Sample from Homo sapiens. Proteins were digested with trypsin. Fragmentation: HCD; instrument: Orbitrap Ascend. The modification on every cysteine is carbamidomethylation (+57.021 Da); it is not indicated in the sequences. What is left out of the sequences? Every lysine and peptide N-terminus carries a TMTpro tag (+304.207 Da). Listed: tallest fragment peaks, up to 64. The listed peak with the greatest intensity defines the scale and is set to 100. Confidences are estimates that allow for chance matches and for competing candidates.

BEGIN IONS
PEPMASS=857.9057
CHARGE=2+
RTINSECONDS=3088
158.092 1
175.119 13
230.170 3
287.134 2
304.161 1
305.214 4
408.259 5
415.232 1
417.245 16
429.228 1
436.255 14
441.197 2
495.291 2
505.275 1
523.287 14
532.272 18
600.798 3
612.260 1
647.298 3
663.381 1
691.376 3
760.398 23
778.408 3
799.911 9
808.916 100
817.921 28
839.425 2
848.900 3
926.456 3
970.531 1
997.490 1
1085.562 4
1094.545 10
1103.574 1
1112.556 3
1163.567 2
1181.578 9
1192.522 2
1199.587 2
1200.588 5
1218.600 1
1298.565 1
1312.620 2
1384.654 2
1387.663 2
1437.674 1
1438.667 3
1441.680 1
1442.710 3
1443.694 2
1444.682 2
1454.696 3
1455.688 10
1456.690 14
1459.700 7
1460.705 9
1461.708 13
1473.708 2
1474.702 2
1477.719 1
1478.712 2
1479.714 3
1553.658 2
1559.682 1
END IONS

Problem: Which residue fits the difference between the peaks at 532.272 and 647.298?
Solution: A gap of 115.026 fits aspartate (D), residue mass 115.027.

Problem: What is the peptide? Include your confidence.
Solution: MSPAS[Phospho]PIDDIER
Confidence: high

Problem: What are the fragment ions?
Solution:
808.916: parent-98^2
532.272: y_4
417.245: y_3
523.287: b_2
436.255: b_1
175.119: y_1
1094.545: y_10-98
1181.578: y_11-98
1200.588: b_9-98
408.259: a_1
1085.562: b_8-98
305.214: whole tag
848.900: parent-18^2
1442.710: b_11-98
926.456: y_8-98
647.298: y_5
691.376: b_4
495.291: a_2
287.134: y_2-17
1192.522: y_10
441.197: int. PIDD
839.425: y_7-18
997.490: y_9-98
1298.565: b_9
505.275: b_2-18
970.531: b_7-98
304.161: y_2
663.381: a_4
158.092: y_1-17

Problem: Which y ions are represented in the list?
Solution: y1, y2, y3, y4, y5 and y10.

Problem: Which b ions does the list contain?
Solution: b1, b2, b4 and b9.

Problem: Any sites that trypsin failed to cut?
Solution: Count: 0.

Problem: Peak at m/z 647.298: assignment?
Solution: The annotation at m/z 647.298 is y_5, which stands for the last 5 residues (DDIER), charge 1+.